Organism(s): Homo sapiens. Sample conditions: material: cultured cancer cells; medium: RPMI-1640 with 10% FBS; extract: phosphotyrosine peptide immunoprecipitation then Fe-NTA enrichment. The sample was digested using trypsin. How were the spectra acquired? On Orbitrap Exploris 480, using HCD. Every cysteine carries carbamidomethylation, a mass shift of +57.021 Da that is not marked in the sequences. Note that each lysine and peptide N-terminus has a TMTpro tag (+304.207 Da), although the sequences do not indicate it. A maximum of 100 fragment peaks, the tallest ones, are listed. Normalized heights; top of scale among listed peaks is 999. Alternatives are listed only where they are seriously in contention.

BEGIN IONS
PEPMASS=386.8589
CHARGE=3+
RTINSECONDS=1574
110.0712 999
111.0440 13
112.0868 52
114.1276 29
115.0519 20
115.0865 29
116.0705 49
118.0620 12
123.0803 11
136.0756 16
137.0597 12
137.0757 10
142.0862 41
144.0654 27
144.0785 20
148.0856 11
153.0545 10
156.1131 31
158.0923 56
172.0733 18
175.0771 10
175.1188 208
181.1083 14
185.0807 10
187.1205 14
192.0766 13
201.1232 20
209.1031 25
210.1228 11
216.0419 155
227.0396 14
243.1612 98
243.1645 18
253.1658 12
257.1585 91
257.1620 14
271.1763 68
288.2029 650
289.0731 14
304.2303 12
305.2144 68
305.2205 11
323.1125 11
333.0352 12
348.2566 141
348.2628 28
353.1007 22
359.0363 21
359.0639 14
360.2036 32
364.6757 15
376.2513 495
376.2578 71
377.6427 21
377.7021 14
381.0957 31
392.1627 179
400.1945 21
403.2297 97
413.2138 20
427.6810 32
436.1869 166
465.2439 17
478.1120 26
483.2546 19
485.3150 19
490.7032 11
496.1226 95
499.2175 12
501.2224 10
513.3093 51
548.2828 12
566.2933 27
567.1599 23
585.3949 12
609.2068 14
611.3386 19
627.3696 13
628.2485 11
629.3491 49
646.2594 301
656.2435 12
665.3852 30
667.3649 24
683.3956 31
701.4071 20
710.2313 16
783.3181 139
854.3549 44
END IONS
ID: ACS[Phospho]PALR
Conf.: very low
Other contenders: CAPAS[Phospho]IR (very low)
Annotation for the first candidate: 175.1188 = y1, 288.2029 = y2, 783.3181 = y6, 392.1627 = y6^2, 376.2513 = b1, 158.0923 = y1-17, 271.1763 = y2-17, 348.2566 = a1, 496.1226 = internal CS[Phospho]PA, 112.0868 = R-17 immonium, 305.2144 = whole tag